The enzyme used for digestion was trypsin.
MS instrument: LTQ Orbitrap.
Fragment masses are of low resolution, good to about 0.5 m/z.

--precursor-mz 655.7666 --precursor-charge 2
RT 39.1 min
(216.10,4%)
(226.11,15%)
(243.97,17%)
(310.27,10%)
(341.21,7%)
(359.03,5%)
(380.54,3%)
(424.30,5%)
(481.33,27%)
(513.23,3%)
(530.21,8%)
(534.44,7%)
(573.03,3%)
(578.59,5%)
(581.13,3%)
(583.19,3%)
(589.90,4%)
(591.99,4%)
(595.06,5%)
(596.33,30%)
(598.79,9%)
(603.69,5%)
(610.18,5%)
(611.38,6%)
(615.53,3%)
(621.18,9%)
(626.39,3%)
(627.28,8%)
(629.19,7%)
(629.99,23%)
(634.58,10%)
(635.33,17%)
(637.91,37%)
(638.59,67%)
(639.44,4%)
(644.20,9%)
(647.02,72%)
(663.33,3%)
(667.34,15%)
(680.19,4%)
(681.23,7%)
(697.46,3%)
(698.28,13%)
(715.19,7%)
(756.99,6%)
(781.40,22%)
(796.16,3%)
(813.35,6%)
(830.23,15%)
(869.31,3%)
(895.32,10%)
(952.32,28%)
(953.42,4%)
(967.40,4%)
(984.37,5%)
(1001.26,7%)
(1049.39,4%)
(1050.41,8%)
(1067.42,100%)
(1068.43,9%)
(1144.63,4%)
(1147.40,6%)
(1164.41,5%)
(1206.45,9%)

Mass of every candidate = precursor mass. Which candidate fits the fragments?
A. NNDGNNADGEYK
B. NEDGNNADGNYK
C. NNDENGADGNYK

Choice B (NEDGNNADGNYK).

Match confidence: 99%
Peaks accounted for: 216.10 a2 | 226.11 b2-H2O | 243.97 b2 | 310.27 y2 | 341.21 b3-H2O | 359.03 b3 | 424.30 y3 | 481.33 y4 | 513.23 b5-NH3 | 530.21 b5 | 534.44 y10 2+ | 596.33 y5 | 598.79 y11 2+ | 627.28 b6-NH3 | 644.20 b6 | 647.02 precursor-H2O 2+ | 667.34 y6 | 698.28 b7-NH3 | 715.19 b7 | 781.40 y7 | 813.35 b8-NH3 | 830.23 b8 | 869.31 b9-H2O | 895.32 y8 | 952.32 y9 | 953.42 y9 isotope | 984.37 b10-NH3 | 1001.26 b10 | 1049.39 y10-H2O | 1050.41 y10-NH3 | 1067.42 y10 | 1068.43 y10 isotope | 1147.40 b11-NH3 | 1164.41 b11